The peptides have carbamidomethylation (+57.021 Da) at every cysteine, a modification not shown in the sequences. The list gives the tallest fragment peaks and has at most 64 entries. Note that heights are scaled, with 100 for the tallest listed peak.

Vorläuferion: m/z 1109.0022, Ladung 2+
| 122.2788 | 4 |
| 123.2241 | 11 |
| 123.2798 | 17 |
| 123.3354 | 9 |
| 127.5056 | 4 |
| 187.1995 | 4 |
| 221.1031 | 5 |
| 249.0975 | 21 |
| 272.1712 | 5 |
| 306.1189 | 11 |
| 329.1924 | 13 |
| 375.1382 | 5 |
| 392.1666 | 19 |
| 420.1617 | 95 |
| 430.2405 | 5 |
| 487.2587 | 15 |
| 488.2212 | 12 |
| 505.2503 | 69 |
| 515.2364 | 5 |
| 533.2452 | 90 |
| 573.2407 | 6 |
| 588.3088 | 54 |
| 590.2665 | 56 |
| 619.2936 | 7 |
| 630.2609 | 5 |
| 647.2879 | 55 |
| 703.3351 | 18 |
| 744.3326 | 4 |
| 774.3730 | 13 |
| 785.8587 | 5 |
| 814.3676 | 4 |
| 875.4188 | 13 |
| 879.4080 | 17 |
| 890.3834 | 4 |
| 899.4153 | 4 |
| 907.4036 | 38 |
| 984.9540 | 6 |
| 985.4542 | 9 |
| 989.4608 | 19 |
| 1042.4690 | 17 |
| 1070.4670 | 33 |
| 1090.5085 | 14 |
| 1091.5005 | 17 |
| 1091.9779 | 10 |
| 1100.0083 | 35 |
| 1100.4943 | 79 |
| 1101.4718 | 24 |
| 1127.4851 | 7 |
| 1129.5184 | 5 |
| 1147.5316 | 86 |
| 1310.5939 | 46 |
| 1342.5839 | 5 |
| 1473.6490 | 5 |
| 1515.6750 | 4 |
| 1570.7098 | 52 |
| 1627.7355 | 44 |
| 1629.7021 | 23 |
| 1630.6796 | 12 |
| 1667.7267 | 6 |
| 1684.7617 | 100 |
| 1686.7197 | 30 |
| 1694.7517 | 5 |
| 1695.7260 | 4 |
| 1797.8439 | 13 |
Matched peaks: 221.1031 = a2+, 249.0975 = b2+, 272.1712 = y2+, 306.1189 = b3+, 329.1924 = y3+, 392.1666 = a4+, 420.1617 = b4+, 430.2405 = y4+, 487.2587 = y5+, 505.2503 = a5+, 515.2364 = b5-H2O+, 533.2452 = b5+, 573.2407 = b6-NH3+, 588.3088 = y6+, 590.2665 = b6+, 619.2936 = a7+, 630.2609 = b7-NH3+, 647.2879 = b7+, 703.3351 = y7+, 774.3730 = y8+, 785.8587 = y15++, 814.3676 = y16++, 875.4188 = y9+, 879.4080 = a9+, 890.3834 = b9-NH3+, 899.4153 = y18++, 907.4036 = b9+, 984.9540 = y20++, 985.4542 = y20++ iso1, 989.4608 = y10+, 1042.4690 = a10+, 1070.4670 = b10+, 1090.5085 = y11+, 1100.4943 = parent-NH3++, 1127.4851 = b11+, 1129.5184 = y12-H2O+, 1147.5316 = y12+, 1310.5939 = y13+, 1342.5839 = b13+, 1473.6490 = y14+, 1570.7098 = y15+, 1627.7355 = y16+, 1629.7021 = b16+, 1667.7267 = y17-NH3+, 1684.7617 = y17+, 1797.8439 = y18+
Best match: (pyro)-QHGNIGGPYYGTNTADTGTGPR
Est. probability: 0.99
Theoretical neutral mass: 2215.9883 Da | Observed mass: 2215.990 Da | Stretches of unproven order: Q1-H2, P21-R22

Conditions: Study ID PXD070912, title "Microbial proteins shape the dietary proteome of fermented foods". Sample conditions: material: tempeh; extract: SDS lysate, S-Trap tryptic peptides. The digestion used trypsin. Instrument: Orbitrap Exploris 480; fragmentation: HCD.